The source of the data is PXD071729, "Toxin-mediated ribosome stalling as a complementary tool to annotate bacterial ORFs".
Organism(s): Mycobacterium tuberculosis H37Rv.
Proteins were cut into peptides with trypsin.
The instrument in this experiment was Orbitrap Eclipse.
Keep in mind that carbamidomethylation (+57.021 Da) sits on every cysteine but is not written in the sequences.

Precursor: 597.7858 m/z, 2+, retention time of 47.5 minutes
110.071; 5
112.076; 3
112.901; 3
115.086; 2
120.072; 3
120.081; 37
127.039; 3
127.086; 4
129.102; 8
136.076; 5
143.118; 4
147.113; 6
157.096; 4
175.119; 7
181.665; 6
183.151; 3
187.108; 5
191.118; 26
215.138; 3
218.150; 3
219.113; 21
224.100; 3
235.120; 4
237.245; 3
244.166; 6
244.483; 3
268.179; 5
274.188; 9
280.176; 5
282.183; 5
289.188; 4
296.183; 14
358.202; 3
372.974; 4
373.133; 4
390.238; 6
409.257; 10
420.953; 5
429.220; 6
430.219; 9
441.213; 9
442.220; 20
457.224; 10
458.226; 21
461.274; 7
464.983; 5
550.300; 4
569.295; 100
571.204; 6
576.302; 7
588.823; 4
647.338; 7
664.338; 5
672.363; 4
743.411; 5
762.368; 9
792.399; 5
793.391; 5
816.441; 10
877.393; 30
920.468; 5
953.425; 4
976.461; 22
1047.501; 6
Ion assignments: 147.113 y1, 218.150 y2, 289.188 y3, 390.238 y4, 461.274 y5, 576.302 y6, 647.338 y7, 762.368 y8, 877.393 y9, 976.461 y10, 1047.501 y11, 219.113 b2, 129.102 y1-H2O, 191.118 a2, 120.081 immonium F
Matches:
- FAVDDADATAAK (0.99)
Monoisotopic mass: 1193.5564 Da | Cleavages seen: 11 of 11 | Protein: Putative glyoxylase CFP32 (cfp32, P9WIR3) | Residues: 209-220 | Protein's organism: Mycobacterium tuberculosis | Measured neutral mass: 1193.557 Da | Peptide ends: one end was not made by the enzyme